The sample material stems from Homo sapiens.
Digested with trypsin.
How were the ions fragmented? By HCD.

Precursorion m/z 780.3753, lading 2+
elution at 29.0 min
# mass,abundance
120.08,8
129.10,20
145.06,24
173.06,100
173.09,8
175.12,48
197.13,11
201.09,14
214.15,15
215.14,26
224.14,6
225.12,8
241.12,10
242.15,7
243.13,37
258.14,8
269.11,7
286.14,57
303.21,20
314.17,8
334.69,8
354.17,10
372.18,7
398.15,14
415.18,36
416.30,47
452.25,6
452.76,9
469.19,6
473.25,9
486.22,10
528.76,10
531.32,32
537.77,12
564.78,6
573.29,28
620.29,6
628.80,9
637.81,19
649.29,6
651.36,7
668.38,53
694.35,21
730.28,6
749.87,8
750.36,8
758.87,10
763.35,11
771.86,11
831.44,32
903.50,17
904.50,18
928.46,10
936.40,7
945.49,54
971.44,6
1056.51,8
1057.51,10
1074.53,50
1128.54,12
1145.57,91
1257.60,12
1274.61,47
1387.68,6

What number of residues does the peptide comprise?
A total of 12 residues.

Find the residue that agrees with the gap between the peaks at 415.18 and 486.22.
The step is 71.04; alanine (A) has residue mass 71.04 and matches it.

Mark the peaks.
145.06 a1
173.06 b1
173.09 int. EA-28
175.12 y1
201.09 int. EA
215.14 int. LE-28
225.12 int. LE-18
243.13 int. LE
258.14 a2
286.14 b2
303.21 y2
314.17 int. LEA
415.18 b3
416.30 y3
473.25 y7^2
486.22 b4
528.76 y8-18^2
531.32 y4
537.77 y8^2
564.78 y9-17^2
573.29 y9^2
628.80 y10-18^2
637.81 y10^2
651.36 y5-17
668.38 y5
694.35 y11^2
771.86 parent-17^2
831.44 y6
928.46 y7-17
945.49 y7
1056.51 y8-18
1057.51 y8-17
1074.53 y8
1128.54 y9-17
1145.57 y9
1274.61 y10

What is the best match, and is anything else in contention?
(carb)-ELEAENYHDIKR
Match confidence: almost certain, 99%
Alternative assignments: none in contention

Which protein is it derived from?
Spectrin beta chain, non-erythrocytic 1 (SPTBN1, Q01082), residues 487 to 498.

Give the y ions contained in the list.
y1, y2, y3, y4, y5, y6, y7, y8, y9, y10 and y11.

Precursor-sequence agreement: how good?
Calculated m/z 780.3761 implies an error of -1.0 ppm.